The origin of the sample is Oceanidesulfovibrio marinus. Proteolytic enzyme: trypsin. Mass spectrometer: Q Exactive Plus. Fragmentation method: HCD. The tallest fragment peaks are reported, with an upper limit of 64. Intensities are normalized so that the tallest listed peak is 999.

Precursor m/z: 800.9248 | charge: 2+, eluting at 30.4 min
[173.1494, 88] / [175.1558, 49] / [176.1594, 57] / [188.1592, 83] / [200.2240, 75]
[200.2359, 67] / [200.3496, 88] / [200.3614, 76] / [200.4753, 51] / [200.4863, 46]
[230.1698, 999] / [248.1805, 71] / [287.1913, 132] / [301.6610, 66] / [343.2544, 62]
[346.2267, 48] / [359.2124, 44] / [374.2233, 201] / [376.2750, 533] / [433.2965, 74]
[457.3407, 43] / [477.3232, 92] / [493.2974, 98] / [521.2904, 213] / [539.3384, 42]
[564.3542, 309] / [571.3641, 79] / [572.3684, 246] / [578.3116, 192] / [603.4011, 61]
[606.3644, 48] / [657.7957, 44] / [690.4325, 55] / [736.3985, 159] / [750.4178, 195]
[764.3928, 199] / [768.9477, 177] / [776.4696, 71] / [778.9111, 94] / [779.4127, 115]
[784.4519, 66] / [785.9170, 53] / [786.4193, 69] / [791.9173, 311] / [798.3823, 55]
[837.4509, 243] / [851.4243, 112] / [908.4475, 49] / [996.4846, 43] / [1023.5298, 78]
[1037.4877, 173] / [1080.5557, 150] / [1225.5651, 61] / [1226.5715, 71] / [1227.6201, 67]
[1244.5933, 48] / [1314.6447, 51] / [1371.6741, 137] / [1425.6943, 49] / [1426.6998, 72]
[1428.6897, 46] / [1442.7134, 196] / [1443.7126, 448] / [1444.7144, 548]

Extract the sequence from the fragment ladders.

Precursor (2+) at m/z 800.9248: neutral mass 1599.835 Da.

y series, C-terminal residue first, counted from water plus a proton (19.018):
y1 376.2750: +357.2572 = K(+229.16)
y2 477.3232: +101.0482 = T
y3 564.3542: +87.0310 = S
y ion 750.4178: +186.0636 = maybe W, or A + D, or E + G; order not shown
y ion 837.4509: +87.0331 = S
y ion 1023.5298: +186.0789 = W
y ion 1080.5557: +57.0259 = G
y ion 1227.6201: +147.0644 = F
y ion 1314.6447: +87.0246 = S
Remaining mass between the last y ion and MH+: 286.20 = G with the terminal +229.16

The b ladder begins at 1.007 (a proton) and is read from the N-terminus:
b1 287.1913: +286.1840 = G with the terminal +229.16
b2 374.2233: +87.0320 = S
b3 521.2904: +147.0671 = F
b4 578.3116: +57.0212 = G
b5 764.3928: +186.0812 = W
b6 851.4243: +87.0315 = S
b7 908.4475: +57.0232 = G
b8 1037.4877: +129.0402 = E
b10 1225.5651: +188.0774 = maybe G + M, or S + T; order not shown
Beyond the last b ion, up to the whole peptide (MH+, less water): 357.27 = K(+229.16)

Result: [+229.1629]-GSFGWSGESTK[+229.1629], 1599.830 Da (calculated).

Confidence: 0.99
Peak labels: [(230.1698, "tag ion"), (287.1913, "b(1)"), (346.2267, "a(2)"), (374.2233, "b(2)"), (376.2750, "y(1)"), (477.3232, "y(2)"), (493.2974, "a(3)"), (521.2904, "b(3)"), (564.3542, "y(3)"), (578.3116, "b(4)"), (736.3985, "a(5)"), (750.4178, "y(5)"), (764.3928, "b(5)"), (791.9173, "precursor-H2O^2"), (837.4509, "y(6)"), (851.4243, "b(6)"), (908.4475, "b(7)"), (1023.5298, "y(7)"), (1037.4877, "b(8)"), (1080.5557, "y(8)"), (1225.5651, "b(10)"), (1226.5715, "b(10)+i"), (1227.6201, "y(9)"), (1314.6447, "y(10)")]